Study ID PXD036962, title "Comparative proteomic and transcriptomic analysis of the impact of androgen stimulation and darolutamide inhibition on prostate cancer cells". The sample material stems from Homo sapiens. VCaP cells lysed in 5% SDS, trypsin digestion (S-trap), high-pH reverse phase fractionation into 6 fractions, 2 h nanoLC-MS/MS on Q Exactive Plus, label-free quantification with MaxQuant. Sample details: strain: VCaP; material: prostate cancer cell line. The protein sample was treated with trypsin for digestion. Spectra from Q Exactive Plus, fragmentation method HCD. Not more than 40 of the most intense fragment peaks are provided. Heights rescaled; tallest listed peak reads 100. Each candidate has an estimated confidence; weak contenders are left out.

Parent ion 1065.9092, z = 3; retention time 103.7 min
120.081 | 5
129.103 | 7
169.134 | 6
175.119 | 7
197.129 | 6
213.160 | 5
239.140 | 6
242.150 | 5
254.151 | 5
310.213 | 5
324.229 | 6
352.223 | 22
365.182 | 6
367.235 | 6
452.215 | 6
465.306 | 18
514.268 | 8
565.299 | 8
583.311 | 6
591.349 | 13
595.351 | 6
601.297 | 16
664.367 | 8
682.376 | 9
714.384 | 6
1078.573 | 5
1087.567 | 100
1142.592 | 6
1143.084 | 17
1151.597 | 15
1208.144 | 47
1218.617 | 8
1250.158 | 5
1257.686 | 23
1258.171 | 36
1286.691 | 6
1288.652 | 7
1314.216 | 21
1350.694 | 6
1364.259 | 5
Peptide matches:
1. VSEGPVLVLQPASGLSFPAMEALREEILSR (tentative, 60%)
Neutral mass: 3194.706 Da
Peak labels: {"175.12": "y1", "1087.57": "y20++", "1151.60": "y21++", "1208.14": "y22++", "1257.69": "y23++", "1314.22": "y24++", "682.38": "b7", "1078.57": "y20-H2O++", "1142.59": "y21-H2O++", "1143.08": "y21-NH3++", "452.22": "b5-H2O", "664.37": "b7-H2O", "169.13": "int. PV-CO", "197.13": "int. PV", "213.16": "int. VL", "242.15": "int. LQ", "254.15": "int. GPV", "310.21": "int. PVL", "367.24": "int. GPVL", "120.08": "imm F"}